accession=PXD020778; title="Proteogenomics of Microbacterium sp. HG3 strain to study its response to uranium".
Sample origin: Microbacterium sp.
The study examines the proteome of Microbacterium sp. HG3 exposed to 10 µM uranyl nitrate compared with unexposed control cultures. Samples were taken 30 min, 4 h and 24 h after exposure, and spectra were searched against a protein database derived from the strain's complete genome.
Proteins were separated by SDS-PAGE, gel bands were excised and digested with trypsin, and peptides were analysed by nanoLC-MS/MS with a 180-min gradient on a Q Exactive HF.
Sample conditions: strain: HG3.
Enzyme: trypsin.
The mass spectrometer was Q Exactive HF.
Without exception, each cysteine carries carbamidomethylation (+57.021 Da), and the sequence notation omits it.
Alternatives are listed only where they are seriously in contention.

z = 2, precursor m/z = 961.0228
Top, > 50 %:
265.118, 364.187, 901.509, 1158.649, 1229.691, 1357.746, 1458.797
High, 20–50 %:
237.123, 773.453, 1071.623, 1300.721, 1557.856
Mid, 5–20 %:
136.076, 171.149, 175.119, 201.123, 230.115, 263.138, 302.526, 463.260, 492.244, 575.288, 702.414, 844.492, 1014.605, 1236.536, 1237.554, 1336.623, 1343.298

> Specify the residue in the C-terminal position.
Arginine, written R.

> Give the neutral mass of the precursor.
Take the m/z, subtract 1.00728, multiply what remains by 2, and you get 1920.031 Da.

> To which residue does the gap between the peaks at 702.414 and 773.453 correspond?
The match is alanine (A): gap 71.039, residue mass 71.037.

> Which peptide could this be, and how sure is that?
TYVVTGAASGIGAATAELLR
Reliability: very strong
Other possibilities: none found

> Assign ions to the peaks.
y1 (175.119), y6 (702.414), y7 (773.453), y8 (844.492), y9 (901.509), y10 (1014.605), y11 (1071.623), y12 (1158.649), y13 (1229.691), y14 (1300.721), y15 (1357.746), y16 (1458.797), y17 (1557.856), b2 (265.118), b3 (364.187), b4 (463.260), a2 (237.123), internal-VT (201.123), internal-TGA (230.115), internal-YV (263.138), immonium Y (136.076)

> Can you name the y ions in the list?
y1, y6, y7, y8, y9, y10, y11, y12, y13, y14, y15, y16 and y17.

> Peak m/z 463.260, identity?
The peak at m/z 463.260 belongs to b4, i.e. the first 4 residues (TYVV), charge 1+.